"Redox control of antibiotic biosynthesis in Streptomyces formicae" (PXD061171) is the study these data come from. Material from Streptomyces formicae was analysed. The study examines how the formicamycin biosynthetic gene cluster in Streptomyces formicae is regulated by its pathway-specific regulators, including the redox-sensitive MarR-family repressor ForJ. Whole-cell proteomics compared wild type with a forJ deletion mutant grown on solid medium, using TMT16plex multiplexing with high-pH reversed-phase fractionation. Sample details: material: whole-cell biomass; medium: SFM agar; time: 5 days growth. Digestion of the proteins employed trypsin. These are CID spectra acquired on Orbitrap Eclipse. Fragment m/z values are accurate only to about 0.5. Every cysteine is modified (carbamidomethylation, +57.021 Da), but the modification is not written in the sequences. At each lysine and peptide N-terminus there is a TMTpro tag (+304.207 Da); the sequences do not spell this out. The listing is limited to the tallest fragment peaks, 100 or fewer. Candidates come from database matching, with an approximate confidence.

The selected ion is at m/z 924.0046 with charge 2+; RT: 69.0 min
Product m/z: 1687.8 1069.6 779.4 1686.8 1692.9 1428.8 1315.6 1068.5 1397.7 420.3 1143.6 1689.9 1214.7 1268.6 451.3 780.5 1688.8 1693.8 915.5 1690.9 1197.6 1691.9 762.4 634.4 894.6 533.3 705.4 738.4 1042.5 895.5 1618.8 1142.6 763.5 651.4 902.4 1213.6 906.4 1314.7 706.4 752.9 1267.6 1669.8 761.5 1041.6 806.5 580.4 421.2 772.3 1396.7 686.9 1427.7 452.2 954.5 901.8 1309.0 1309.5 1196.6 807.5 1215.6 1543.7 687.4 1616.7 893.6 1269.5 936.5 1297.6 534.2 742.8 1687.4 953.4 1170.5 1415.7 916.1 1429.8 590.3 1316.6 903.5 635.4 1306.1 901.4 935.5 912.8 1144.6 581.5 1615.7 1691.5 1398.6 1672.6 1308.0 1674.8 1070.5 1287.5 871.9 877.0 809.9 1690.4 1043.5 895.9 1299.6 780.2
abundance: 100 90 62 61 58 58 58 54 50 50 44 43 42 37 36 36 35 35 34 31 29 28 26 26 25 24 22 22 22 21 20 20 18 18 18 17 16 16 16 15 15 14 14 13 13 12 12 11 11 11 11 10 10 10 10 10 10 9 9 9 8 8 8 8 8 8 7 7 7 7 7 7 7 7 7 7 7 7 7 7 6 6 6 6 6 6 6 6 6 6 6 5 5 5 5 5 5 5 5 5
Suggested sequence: DITATFDQAEK, probability 99%
Backbone bonds with an ion: 10 of 10; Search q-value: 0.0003; Source protein: Heme ABC transporter, cell surface heme and hemoprotein receptor HmuT (KY5_2270, A0A291Q6W2); Location: 101-111; Neutral mass: 1845.995 Da
Explained peaks: y4 (779.4); b7 (1068.5); b1 (420.3); y1 (451.3); y4-NH3 (762.4); b3 (634.4); y5 (894.6); b2 (533.3); b4 (705.4); y7 (1142.6); y3 (651.4); y8 (1213.6); y9 (1314.7); b9 (1267.6); y4-H2O (761.5); y6 (1041.6); b5 (806.5); y2 (580.4); b1 iso1 (421.2); b10 (1396.7); y10 (1427.7); y1 iso1 (452.2); b8 (1196.6); b4-H2O (687.4); b6-NH3 (936.5); y9-NH3 (1297.6); b2 iso1 (534.2); b6 (953.4); b3 iso1 (635.4); b6-H2O (935.5); y2 iso1 (581.5)